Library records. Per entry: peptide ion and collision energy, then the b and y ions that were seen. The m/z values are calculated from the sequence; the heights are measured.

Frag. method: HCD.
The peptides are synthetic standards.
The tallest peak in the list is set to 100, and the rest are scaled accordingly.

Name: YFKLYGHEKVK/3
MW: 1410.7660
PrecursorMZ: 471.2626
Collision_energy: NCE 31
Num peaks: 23
147.113 40 y1
246.181 13 y2
311.139 13 b2
320.692 10 y5²⁺
349.203 8 y6²⁺
374.276 8 y3
430.735 17 y7²⁺
439.234 5 b3
455.235 3 b7²⁺
487.277 32 y8²⁺
503.319 18 y4
519.756 3 b8²⁺
551.324 100 y9²⁺
552.318 22 b4
583.803 6 b9²⁺
624.859 59 y10²⁺
633.338 6 b10²⁺
640.378 6 y5
697.399 17 y6
715.381 2 b5
772.403 2 b6
860.462 25 y7
973.547 20 y8

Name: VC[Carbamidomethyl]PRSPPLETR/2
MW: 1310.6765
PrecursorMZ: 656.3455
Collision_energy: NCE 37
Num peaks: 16
175.119 45 y1
260.106 26 b2
276.167 100 y2
349.176 3 b6²⁺
356.703 3 y6²⁺
397.703 3 b7²⁺
513.260 10 b4
518.293 19 y4
526.796 32 y9²⁺
600.292 16 b5
606.811 6 y10²⁺
615.346 6 y5
712.399 39 y6
799.431 26 y7
907.482 13 b8
1036.524 65 b9

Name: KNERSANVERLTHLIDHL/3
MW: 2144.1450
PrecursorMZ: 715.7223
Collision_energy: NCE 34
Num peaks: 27
132.102 5 y1
269.161 61 y2
372.188 2 b3
384.188 28 y3
400.704 2 b7²⁺
497.272 8 y4
514.760 1 b9²⁺
528.289 5 b4
592.810 9 b10²⁺
610.356 4 y5
615.321 2 b5
649.352 2 b11²⁺
699.876 9 b12²⁺
730.404 3 y12²⁺
747.415 4 y6
768.406 46 b13²⁺
800.401 4 b7
809.439 2 y14²⁺
824.948 35 b14²⁺
848.462 2 y7
881.490 29 b15²⁺
887.490 2 y15²⁺
899.469 2 b8
939.003 100 b16²⁺
961.547 1 y8
1007.532 2 b17²⁺
1028.512 5 b9

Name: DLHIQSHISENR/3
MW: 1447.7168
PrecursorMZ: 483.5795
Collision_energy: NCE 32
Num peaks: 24
175.119 8 y1
229.118 2 b2
289.162 25 y2
309.664 2 y5²⁺
366.177 30 b3
378.193 12 y6²⁺
416.209 12 b7²⁺
418.204 7 y3
421.709 10 y7²⁺
472.751 2 b8²⁺
479.261 8 b4
485.739 9 y8²⁺
505.237 100 y4
516.267 1 b9²⁺
542.281 29 y9²⁺
607.320 8 b5
610.810 25 y10²⁺
618.321 56 y5
694.352 10 b6
755.379 9 y6
831.411 6 b7
842.411 18 y7
970.470 14 y8
1083.554 3 y9

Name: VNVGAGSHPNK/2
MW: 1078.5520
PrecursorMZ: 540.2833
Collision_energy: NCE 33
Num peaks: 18
147.113 2 y1
214.119 89 b2
261.156 4 y2
313.187 6 b3
355.683 2 y7²⁺
358.208 29 y3
370.208 2 b4
384.193 5 y8²⁺
433.728 10 y9²⁺
490.749 10 y10²⁺
495.267 4 y4
582.299 3 y5
639.321 24 y6
710.358 17 y7
722.358 3 b8
767.379 100 y8
866.448 48 y9
980.491 9 y10

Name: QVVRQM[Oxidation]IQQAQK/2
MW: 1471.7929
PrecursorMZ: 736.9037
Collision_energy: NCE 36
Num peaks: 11
147.113 90 y1
228.134 26 b2
275.171 87 y2
346.208 100 y3
436.245 23 b7²⁺
474.267 25 y4
483.304 26 b4
758.398 20 b6
871.482 91 b7
999.540 85 b8
1198.636 55 b10

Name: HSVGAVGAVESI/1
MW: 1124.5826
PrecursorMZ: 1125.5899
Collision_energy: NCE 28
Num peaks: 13
225.098 23 b2
324.167 15 b3
381.188 9 b4
452.225 66 b5
551.294 100 b6
608.315 34 b7
674.372 10 y7
679.352 79 b8
778.421 89 b9
802.430 12 y9
907.463 67 b10
988.531 11 y11
994.495 44 b11